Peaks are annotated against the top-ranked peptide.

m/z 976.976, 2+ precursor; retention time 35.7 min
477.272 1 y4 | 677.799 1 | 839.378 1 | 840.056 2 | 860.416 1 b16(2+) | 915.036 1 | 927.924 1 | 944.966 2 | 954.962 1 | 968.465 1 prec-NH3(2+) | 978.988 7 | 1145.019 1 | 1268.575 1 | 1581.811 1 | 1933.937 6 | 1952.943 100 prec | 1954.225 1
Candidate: LEGDLSLADKDM(ox)TAKDSK 0.60; alternatively anything else 0.40

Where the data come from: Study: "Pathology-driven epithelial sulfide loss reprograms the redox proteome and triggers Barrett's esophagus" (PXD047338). Sample organism: Homo sapiens. The sample: material: esophageal biopsy. Proteins were cut into peptides with trypsin. Note that the instrument was timsTOF Pro 2.